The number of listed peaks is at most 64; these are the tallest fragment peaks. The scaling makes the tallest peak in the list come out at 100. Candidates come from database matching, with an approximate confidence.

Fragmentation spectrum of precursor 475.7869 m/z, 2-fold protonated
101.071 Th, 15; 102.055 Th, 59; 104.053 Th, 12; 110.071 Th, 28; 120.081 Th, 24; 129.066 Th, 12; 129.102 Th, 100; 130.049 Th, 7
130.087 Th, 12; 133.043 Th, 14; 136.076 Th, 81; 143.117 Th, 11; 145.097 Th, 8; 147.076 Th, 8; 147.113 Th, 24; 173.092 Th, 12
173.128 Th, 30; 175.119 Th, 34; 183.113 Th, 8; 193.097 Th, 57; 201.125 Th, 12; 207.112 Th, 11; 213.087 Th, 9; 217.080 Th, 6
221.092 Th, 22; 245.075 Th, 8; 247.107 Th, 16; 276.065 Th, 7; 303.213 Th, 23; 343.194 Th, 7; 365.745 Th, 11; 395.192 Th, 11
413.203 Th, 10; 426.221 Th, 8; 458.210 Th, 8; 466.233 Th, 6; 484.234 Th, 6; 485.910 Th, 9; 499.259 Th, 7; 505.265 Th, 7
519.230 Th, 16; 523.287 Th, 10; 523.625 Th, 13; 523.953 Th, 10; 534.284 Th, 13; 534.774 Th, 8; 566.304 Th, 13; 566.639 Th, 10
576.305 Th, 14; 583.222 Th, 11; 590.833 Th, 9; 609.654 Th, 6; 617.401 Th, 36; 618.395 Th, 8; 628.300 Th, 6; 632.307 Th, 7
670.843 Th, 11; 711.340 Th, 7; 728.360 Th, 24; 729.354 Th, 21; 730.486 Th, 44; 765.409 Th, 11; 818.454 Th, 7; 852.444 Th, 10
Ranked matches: {"GYLTQLKK": "very likely"}
Mods: none | Molecular formula: C44H75N11O12 | Explained intensity: 37% | Backbone bonds with an ion: 3 of 7 | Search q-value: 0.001 | Residues whose order the peaks leave open: G1-Y2, T4-K7
Fragment matches:
mz,ion
147.113,y1
617.401,y5
730.486,y6
365.745,y6++
221.092,b2
129.102,y1-H2O
130.087,y1-NH3
193.097,a2
101.071,immonium Q
136.076,immonium Y

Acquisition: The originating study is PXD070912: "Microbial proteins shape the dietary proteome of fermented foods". Sample conditions: material: tempeh; extract: SDS lysate, S-Trap tryptic peptides. Digestion of the proteins employed trypsin. Measured on Orbitrap Exploris 480 (HCD).